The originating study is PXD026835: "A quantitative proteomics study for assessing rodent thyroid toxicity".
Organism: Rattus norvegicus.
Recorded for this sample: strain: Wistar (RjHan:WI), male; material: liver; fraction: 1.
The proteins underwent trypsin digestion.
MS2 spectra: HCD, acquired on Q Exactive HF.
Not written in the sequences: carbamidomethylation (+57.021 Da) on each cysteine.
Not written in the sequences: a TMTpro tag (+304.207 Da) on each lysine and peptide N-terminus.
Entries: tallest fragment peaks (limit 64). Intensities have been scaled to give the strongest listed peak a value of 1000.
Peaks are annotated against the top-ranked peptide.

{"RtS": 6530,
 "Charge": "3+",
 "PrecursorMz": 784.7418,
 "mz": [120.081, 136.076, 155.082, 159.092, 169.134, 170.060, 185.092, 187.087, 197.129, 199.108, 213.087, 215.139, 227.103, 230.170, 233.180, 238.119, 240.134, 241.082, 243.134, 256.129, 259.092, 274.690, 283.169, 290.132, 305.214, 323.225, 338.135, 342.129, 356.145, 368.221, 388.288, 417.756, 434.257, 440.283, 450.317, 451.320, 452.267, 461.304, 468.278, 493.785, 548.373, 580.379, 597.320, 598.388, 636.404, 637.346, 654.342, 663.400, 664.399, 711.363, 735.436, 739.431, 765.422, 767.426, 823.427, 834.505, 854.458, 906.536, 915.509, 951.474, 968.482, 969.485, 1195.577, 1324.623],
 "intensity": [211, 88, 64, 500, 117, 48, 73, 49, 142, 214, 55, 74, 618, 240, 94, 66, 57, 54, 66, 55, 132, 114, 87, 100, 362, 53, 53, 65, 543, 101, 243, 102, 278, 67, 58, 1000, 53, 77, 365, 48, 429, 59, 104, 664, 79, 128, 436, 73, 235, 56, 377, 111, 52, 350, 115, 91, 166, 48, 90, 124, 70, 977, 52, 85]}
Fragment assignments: 451.320 is y1 +K, 598.388 is y2 +F, 915.509 is y4 +MW, 434.257 is b1 +E, 597.320 is b2 +Y, 654.342 is b3 +G, 767.426 is b4 +I, 854.458 is b5 +S, 969.485 is b6 +D, 1195.577 is b8 +PE, 1324.623 is b9 +E, 580.379 is y2-H2O, 951.474 is b6-H2O, 739.431 is a4, 185.092 is int(DP-CO), 199.108 is int(PE-CO), 213.087 is int(DP), 215.139 is int(EI-CO), 227.103 is int(PE), 241.082 is int(EE-H2O), 243.134 is int(EI), 259.092 is int(EE), 338.135 is int(PEE-H2O), 342.129 is int(DPE), 356.145 is int(PEE), 120.081 is imm. F, 136.076 is imm. Y, 159.092 is imm. W, 305.214 is whole tag
Potential peptides: {"EYGISDPEEIMWFK": "very strong"}
Chemical formula: C97[13C]14H164N18[15N]4O31S | Calculated monoisotopic mass: 2351.2005 Da | Error: +1.3 ppm | Intensity explained: 65% | Backbone bonds with an ion: 11 of 13 | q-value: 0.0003 | From protein: Peroxisomal acyl-coenzyme A oxidase 1 (Acox1, P07872) | Residues: 76-89 | Observed mass: 2351.204 Da | Order taken from the database: P7-E8, M11-W12